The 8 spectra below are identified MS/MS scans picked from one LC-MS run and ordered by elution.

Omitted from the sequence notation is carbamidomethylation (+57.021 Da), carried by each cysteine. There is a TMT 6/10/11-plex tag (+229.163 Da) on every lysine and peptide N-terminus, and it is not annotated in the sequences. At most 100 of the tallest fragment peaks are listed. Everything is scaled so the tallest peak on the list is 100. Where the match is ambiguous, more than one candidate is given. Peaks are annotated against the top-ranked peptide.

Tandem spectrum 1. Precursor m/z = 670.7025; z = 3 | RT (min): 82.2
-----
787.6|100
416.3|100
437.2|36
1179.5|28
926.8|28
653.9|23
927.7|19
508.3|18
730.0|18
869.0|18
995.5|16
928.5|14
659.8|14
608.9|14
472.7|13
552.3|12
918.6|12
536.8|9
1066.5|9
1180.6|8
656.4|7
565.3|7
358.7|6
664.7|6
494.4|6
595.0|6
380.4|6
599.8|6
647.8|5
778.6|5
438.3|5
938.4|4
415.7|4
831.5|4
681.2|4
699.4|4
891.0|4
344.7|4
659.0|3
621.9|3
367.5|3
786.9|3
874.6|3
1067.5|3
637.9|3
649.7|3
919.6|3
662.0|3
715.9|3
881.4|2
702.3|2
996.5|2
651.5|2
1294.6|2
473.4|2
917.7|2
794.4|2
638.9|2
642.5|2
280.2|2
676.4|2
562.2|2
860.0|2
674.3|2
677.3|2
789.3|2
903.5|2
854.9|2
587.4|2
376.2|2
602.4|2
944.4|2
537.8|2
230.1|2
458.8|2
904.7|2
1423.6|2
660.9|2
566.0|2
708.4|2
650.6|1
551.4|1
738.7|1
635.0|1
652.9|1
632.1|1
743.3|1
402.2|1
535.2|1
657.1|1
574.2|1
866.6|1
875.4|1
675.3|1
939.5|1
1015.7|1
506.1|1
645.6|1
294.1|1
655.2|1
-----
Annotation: y3 +YVR (437.2); y4 +D (552.3); y5 +E (681.2); y6 +L (794.4); y7 +S (881.4); y8 +G (938.4); y9 +G (995.5); y10 +A (1066.5); y11 +L (1179.5); y12 +D (1294.6); y12^2 (647.8); b3 +KED (831.5); b3^2 (416.3); b4^2 +L (472.7); b5^2 +A (508.3); b6^2 +G (536.8); b7^2 +G (565.3); b8^2 +S (608.9); b10^2 +LE (730.0); b11^2 +D (787.6); b12^2 +Y (869.0); b13^2 +V (918.6); b2-17 (699.4); b8-18^2 (599.8); b9-18^2 (656.4); y3 13C (438.3); y8 13C (939.5); y9 13C (996.5); y10 13C (1067.5); y11 13C (1180.6)
Sequence: KEDLAGGSLEDYVR
Reliability: 0.99
Chemical formula: C82[13C]8H146N20[15N]2O29 | Bonds covered: 12 of 13

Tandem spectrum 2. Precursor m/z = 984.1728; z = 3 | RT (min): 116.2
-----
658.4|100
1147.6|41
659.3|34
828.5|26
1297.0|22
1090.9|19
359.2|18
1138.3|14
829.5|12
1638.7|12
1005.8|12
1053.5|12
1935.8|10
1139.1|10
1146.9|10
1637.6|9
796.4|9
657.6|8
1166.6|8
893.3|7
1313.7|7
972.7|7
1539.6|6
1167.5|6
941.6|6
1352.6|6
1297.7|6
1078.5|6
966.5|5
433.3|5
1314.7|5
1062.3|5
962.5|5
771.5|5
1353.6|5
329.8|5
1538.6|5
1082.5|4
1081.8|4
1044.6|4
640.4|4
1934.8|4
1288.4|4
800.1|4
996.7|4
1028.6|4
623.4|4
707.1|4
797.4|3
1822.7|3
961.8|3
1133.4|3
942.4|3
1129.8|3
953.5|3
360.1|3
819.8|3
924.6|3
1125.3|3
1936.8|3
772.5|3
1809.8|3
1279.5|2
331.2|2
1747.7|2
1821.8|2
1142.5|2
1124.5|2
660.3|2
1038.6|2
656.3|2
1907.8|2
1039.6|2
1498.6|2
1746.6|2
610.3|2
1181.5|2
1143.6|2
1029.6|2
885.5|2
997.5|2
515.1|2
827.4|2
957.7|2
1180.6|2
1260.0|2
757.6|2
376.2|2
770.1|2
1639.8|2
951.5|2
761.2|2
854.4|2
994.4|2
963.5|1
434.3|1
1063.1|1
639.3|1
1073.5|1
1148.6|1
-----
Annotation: y2 +GK (433.3); y4 +PQ (658.4); y4^2 (329.8); y6 +GL (828.5); y7 +L (941.6); y8 +S (1028.6); y9 +N (1142.5); y11 +GN (1313.7); y11^2 (657.6); y12^2 +V (707.1); y14^2 +GE (800.1); y20^2 (1078.5); y24^2 (1297.0); b1 +E (359.2); b4 +PPG (610.3); b5 +W (796.4); b8 +GQG (1038.6); b9 +Q (1166.6); b11 +GE (1352.6); b13 +GE (1538.6); b14 +V (1637.6); b17^2 +GNN (961.8); b18^2 +S (1005.8); b20^2 +LG (1090.9); b21^2 +L (1146.9); y4-18 (640.4); y7-17 (924.6); b21-18^2 (1138.3); a1 (331.2); b19-18^2 or b19-17^2 (1053.5); b1 13C (360.1); y2 13C (434.3); y4 13C (659.3); b5 13C (797.4); y6 13C (829.5); y7 13C (942.4); y8 13C (1029.6); y9 13C (1143.6); b9 13C (1167.5); y11 13C (1314.7); b11 13C (1353.6)
Sequence: EPPGWGQGQGEGEVGNNSLGLPQGK
Reliability: 0.99
Chemical formula: C122[13C]8H202N34[15N]2O42 | Bonds covered: 15 of 24

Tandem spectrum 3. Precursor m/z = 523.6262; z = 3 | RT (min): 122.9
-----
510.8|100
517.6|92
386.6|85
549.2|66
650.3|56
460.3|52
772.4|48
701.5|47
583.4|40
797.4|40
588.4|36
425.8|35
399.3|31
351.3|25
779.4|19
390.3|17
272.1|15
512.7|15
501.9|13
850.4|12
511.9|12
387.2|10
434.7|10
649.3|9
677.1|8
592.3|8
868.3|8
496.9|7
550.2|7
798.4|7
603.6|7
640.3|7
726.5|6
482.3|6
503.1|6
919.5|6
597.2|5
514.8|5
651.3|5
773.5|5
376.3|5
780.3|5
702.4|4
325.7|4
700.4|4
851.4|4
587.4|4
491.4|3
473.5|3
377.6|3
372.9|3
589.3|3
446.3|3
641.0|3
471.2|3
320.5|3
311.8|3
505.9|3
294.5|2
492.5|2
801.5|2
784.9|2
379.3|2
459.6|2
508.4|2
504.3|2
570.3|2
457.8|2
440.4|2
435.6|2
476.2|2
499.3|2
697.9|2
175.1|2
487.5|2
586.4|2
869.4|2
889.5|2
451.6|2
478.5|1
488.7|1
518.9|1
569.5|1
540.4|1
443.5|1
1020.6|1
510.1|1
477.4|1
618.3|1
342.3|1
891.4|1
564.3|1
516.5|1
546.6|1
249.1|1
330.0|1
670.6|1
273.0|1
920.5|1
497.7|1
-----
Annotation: y2 +PR (272.1); y4 +YN (549.2); y5 +T (650.3); y5^2 (325.7); y6 +F (797.4); y6^2 (399.3); y7 +A (868.3); y7^2 (434.7); y8^2 +I (491.4); b4 (588.4); b5 +I (701.5); b5^2 (351.3); b6 +A (772.4); b6^2 (386.6); b7 +F (919.5); b7^2 (460.3); b8^2 +T (510.8); b9^2 +Y (592.3); b10^2 +N (649.3); y6-18 (779.4); y6-18^2 (390.3); y7-18 (850.4); y8-18^2 (482.3); b8-18^2 (501.9); b9-18^2 (583.4); b10-18^2 (640.3); parent-18^3 (517.6); y4 13C (550.2); b4 13C (589.3); y5 13C (651.3); b5 13C (702.4); b6 13C (773.5); y6 13C (798.4); y7 13C (869.4); b7 13C (920.5)
Sequence: LSSAIAFTYNPR
Reliability: 0.99
Chemical formula: C69[13C]4H114N17[15N]O20 | Bonds covered: 7 of 11

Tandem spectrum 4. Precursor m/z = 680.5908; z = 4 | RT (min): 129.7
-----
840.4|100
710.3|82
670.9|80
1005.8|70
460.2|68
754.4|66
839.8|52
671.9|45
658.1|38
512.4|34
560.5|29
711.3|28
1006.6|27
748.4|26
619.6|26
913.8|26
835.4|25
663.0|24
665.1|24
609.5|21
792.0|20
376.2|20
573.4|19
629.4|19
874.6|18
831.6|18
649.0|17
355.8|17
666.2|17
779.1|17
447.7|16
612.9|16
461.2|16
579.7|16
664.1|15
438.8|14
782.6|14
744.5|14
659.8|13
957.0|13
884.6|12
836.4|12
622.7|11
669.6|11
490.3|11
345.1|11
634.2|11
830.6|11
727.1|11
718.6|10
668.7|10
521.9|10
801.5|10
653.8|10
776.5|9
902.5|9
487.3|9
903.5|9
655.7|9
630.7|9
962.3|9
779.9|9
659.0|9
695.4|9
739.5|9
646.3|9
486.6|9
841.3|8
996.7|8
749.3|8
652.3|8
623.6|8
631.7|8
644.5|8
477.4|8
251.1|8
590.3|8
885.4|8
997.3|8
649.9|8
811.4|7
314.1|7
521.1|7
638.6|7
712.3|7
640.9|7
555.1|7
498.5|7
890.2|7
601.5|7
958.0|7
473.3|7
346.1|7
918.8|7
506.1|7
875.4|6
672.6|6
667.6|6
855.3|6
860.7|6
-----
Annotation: y1 +K (376.2); y2 +N (490.3); y4 +EE (748.4); y5 +S (835.4); y12^2 (839.8); y14^2 +SF (957.0); y15^2 +P (1005.8); y15^3 (670.9); y17^3 +LH (754.4); b1 +D (345.1); b2 +D (460.2); b4 +LH (710.3); b4^2 (355.8); b6^2 +PS (447.7); b13^2 (874.6); b15^3 +HS (658.1); y2-17 (473.3); b2 13C (461.2); b4 13C (711.3); y4 13C (749.3); y5 13C (836.4)
Sequence: DDLHPSFPEVSFFHSEENK
Reliability: 0.99
Chemical formula: C118[13C]8H181N27[15N]2O38 | Bonds covered: 11 of 18

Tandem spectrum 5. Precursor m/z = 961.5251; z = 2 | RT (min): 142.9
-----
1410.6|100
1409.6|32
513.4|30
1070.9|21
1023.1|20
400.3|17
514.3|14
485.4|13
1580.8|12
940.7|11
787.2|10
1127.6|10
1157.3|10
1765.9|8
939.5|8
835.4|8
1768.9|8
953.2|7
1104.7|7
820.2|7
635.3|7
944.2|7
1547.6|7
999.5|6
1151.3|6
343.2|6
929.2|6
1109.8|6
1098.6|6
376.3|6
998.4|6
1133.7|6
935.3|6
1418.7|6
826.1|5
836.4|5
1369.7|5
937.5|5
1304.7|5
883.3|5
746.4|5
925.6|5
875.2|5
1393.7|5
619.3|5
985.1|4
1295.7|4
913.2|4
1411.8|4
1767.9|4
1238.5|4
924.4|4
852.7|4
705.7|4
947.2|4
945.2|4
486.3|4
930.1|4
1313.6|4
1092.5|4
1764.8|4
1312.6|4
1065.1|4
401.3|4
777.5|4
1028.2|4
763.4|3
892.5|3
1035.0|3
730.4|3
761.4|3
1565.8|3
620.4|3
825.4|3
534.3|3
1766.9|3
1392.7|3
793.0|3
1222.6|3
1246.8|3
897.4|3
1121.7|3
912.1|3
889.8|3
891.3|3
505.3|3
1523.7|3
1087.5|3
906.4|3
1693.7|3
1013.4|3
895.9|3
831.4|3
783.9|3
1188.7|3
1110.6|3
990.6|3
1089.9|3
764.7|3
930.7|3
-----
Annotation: y1 +K (376.3); y2 +E (505.3); y3 +N (619.3); y5 +SE (835.4); y6 +Y (998.4); y8 +WQ (1312.6); y9 +P (1409.6); b1 +L (343.2); b2 +G (400.3); b3 +I (513.4); b7 (1087.5); y4-18 (730.4); y8-17 (1295.7); y9-17 (1392.7); a3 (485.4); b2 13C (401.3); y5 13C (836.4)
Sequence: LGIPWQYSENEK
Reliability: 0.99
Chemical formula: C83[13C]8H138N18[15N]2O25 | Bonds covered: 9 of 11

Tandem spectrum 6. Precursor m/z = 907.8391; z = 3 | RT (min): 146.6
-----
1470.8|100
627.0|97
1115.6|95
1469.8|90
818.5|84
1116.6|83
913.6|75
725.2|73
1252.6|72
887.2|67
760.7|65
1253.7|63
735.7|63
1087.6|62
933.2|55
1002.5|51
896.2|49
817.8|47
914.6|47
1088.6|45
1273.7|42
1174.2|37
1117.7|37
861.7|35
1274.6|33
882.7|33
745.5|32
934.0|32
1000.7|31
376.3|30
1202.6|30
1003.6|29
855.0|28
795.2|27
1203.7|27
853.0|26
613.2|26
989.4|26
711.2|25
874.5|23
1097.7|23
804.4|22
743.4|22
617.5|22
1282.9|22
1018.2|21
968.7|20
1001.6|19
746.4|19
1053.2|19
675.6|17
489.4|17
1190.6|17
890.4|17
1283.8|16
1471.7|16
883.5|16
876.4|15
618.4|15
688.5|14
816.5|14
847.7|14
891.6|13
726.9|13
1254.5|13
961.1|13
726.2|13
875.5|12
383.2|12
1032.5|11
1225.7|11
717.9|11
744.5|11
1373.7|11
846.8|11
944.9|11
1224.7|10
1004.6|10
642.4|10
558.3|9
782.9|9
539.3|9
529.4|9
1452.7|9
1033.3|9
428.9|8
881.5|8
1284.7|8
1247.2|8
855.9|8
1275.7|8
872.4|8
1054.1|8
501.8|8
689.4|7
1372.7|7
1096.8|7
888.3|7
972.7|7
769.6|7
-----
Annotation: y1 +K (376.3); y2 +I (489.4); y3 +Q (617.5); y4 +A (688.5); y5 +G (745.5); y6 +A (816.5); y7 +P (913.6); y8 +S (1000.7); y9 +S (1087.6); y10 +D (1202.6); y11 +A (1273.7); y12 +V (1372.7); y13 +P (1469.8); y13^2 (735.7); b3 +LGE (529.4); b4 +L (642.4); b5 +T (743.4); b6 +M (874.5); b7 +Q (1002.5); b7^2 (501.8); b8 +L (1115.6); b9 +H (1252.6); b9^2 (627.0); b10^2 +P (675.6); b11^2 +V (725.2); b12^2 +A (760.7); b13^2 +D (817.8); b14^2 +S (861.7); b19^2 (1053.2); a9 (1224.7); y4 13C (689.4); b5 13C (744.5); y5 13C (746.4); b6 13C (875.5); y7 13C (914.6); y8 13C (1001.6); b7 13C (1003.6); y9 13C (1088.6); b8 13C (1116.6); y10 13C (1203.7); b9 13C (1253.7); y11 13C (1274.6); y13 13C (1470.8)
Sequence: LGELTMQLHPVADSSPAGAQIK
Reliability: 0.99
Chemical formula: C114[13C]8H203N29[15N]2O36S | Bonds covered: 19 of 21

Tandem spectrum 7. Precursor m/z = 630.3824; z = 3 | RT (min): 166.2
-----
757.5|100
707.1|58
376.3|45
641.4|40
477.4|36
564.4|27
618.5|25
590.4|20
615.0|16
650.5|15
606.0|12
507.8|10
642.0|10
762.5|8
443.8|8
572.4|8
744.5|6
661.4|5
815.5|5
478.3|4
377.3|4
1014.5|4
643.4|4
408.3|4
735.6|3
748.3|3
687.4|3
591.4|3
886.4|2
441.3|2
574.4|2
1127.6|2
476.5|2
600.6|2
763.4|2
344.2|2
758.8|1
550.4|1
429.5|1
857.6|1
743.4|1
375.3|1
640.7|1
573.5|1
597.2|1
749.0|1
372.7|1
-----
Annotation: y1 +K (376.3); y2 +T (477.4); y3 +L (590.4); y4 +A (661.4); y5 +T (762.5); b3 +CLA (574.4); b4 +L (687.4); b5 +Q (815.5); b5^2 (408.3); b6 +A (886.4); b6^2 (443.8); b7 +Q (1014.5); b7^2 (507.8); b8 +I (1127.6); b8^2 (564.4); b9^2 +T (615.0); b10^2 +A (650.5); b11^2 +L (707.1); b12^2 +T (757.5); y3-18 (572.4); y4-18 (643.4); y5-18 (744.5); b9-18^2 (606.0); b10-18^2 (641.4); b12-18^2 (748.3); y1 13C (377.3); y2 13C (478.3); y3-18 13C (573.5); y3 13C (591.4); y5 13C (763.4)
Sequence: CLALQAQITALTK
Reliability: 0.99
Chemical formula: C78[13C]8H151N19[15N]2O23S | Bonds covered: 10 of 12

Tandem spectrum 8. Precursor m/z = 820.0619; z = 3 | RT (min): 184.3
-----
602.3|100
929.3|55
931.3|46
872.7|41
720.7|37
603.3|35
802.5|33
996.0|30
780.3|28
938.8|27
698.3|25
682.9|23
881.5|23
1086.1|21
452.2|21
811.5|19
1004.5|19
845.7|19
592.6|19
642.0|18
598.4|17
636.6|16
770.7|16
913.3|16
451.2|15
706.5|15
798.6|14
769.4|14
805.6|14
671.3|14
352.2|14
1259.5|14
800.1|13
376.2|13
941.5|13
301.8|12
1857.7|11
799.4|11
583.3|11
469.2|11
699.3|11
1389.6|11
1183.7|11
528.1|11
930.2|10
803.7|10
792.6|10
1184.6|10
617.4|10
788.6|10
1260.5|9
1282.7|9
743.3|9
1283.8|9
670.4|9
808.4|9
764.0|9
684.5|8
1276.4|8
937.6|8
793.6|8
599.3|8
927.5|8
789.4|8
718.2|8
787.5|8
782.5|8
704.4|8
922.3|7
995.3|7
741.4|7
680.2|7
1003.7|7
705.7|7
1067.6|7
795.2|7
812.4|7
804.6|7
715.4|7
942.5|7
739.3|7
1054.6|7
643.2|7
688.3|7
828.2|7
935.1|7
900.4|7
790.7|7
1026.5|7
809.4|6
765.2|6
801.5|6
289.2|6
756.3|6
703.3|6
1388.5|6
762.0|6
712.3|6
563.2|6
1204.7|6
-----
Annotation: y2 +NR (289.2); y3 +Y (452.2); y4 +M (583.3); y5 +D (698.3); y6 +A (769.4); y7 +M (900.4); b4 (670.4); b5 +A (741.4); b7 +AE (941.5); b8 +L (1054.6); b9 +E (1183.7); b9^2 (592.6); b10 +V (1282.7); b10^2 (642.0); b11^2 +E (706.5); b12^2 +M[Oxidation] (780.3); b13^2 +M (845.7); b15^2 +AD (938.8); b16^2 +M (1004.5); y5-18 (680.2); b15-18^2 (929.3); y5 13C (699.3); b7 13C (942.5); b9 13C (1184.6); b10 13C (1283.8)
Sequence: AQQLAAELEVEM[Oxidation]MADMYNR
Reliability: 0.85
Other candidates: other [0.15]
Chemical formula: C100[13C]4H169N26[15N]O35S3 | Bonds covered: 13 of 18

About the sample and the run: Sample origin: Homo sapiens. The sample: run type: fraction series; strain: Jurkat; material: cells; health: T-cell acute lymphoblastic leukemia cell line; time: 4 hours; tmt channels: vehicle (DMSO) x3, ALV1 1 µM, ALV2 1 µM; fraction: 2. Enzyme: trypsin. Setup: Orbitrap Fusion Lumos, CID. Expect fragment mass errors of up to 0.5 m/z.